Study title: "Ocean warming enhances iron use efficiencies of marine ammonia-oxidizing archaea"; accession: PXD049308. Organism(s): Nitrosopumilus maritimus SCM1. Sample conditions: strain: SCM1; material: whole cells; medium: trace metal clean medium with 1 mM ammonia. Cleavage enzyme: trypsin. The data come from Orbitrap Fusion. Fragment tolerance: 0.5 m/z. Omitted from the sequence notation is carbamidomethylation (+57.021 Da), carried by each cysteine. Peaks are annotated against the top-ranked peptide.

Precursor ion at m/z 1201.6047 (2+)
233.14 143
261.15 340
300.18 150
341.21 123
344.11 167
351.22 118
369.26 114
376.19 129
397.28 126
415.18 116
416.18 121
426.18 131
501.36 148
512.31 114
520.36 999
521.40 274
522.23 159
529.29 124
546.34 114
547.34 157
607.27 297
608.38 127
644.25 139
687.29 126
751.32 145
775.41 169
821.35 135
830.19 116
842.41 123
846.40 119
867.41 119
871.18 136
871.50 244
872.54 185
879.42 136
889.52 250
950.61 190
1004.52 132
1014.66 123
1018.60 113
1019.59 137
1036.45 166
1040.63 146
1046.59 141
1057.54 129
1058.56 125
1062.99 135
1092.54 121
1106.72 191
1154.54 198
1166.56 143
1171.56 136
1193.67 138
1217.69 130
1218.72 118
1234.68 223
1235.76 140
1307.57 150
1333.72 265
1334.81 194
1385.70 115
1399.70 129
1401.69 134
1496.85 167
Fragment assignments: a2+ 233.14; b2+ 261.15; b3-H2O+ 344.11; b4-H2O+ 415.18; y4+ 520.36; y4+ isotope 521.40; b5+ 546.34; b7+ 775.41; b8-NH3+ 889.52; y8+ 950.61; y10+ 1106.72; y11-NH3+ 1217.69; y11-NH3+ isotope 1218.72; y11+ 1234.68; y11+ isotope 1235.76; y12+ 1333.72; y12+ isotope 1334.81; y13+ 1496.85
Candidate sequences:
1. M(ox)LTALNDMYVQGVETSIPLYK	near certain, 99%
Modified residues: oxidation on M1
Precursor error: +1.6 ppm
Cleavages seen: 9 of 20
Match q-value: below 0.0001
Measured neutral mass: 2401.195 Da